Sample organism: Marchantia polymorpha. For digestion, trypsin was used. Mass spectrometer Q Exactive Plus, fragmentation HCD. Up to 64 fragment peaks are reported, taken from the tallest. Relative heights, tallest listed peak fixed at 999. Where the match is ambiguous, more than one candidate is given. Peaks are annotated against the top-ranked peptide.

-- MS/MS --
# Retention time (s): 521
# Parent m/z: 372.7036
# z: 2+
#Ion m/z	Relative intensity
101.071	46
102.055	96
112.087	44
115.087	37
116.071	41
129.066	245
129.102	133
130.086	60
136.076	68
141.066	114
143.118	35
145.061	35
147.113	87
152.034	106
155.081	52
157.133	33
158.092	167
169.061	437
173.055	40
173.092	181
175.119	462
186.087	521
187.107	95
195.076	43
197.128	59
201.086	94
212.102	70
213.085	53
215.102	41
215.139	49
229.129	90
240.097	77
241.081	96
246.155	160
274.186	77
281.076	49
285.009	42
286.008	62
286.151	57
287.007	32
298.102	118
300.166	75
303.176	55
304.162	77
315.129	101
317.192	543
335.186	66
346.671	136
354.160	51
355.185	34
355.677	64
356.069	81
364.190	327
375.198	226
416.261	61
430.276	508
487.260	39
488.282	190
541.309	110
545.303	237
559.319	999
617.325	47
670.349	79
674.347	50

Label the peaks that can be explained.
175.119: y1 +R, 246.155: y2 +A, 317.192: y3 +A, 430.276: y4 +I, 559.319: y5 +E, 186.087: b2 +GQ, 315.129: b3 +E, 229.129: y2-NH3, 300.166: y3-NH3, 541.309: y5-H2O, 670.349: y6-NH3, 335.186: y6-H2O 2+, 169.061: b2-NH3, 298.102: b3-NH3, 158.092: a2, 364.190: parent-NH3 2+, 101.071: imm(Q), 102.055: imm(E), 112.087: imm(R-NH3)

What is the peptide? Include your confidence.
{"GQEIAAR": "99%"}

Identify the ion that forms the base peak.
m/z 559.319: y5, the last 5 residues (EIAAR), charge 1+.

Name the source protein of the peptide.
C2 domain-containing protein (AXG93_1921s1210, A0A176WMR2), residues 731 to 737 (shared; other genes: 1).

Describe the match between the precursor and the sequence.
The calculated m/z is 372.7036, so the error is +0.1 ppm.